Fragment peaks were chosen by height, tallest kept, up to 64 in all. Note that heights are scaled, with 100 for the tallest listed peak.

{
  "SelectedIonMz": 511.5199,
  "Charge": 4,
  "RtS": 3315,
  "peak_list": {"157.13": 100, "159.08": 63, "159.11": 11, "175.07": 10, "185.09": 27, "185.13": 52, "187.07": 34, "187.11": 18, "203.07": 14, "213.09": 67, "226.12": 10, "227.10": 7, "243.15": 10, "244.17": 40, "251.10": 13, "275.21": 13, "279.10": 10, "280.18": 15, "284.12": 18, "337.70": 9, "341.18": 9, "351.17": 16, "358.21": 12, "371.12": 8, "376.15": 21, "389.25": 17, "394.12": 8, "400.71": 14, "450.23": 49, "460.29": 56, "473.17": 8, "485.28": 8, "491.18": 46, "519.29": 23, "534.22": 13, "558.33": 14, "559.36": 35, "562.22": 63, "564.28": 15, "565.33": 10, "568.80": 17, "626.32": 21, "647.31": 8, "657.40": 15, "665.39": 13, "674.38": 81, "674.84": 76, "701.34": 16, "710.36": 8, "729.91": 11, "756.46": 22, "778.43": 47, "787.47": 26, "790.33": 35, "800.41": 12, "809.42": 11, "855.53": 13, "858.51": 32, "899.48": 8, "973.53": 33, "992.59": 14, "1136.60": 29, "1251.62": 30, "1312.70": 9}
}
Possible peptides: {"GEDSVPETVHHVVVTVNPK": 0.99}
Modifications: none; Monoisotopic mass: 2042.0433 Da; Bond coverage: 11 of 18; Source protein: ATP-dependent RNA helicase (ddx1, F1R2L8); Position in protein: 433-451; Protein's organism: Danio rerio; Stretches of unproven order: G1-E2, D3-V5, T8-V9, T15-V16, P18-K19
Interpreted peaks: a(2) (159.08), b(2) (187.07), y(2) (244.17), y(3)-17 (341.18), y(3) (358.21), b(4)-18 (371.12), y(14)^3+ (519.29), y(5) (558.33), PETVH internal (564.28), y(10)^2+ (565.33), y(12)^2+ (665.39), PETVHH internal (701.34), y(13)^2+ (729.91), y(7) (756.46), y(14)^2+ (778.43), y(8) (855.53), y(9) (992.59)

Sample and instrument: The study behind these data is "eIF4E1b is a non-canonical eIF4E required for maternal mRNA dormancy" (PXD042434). The specimen is from Danio rerio. Protease: trypsin. Ion dissociation was performed by HCD.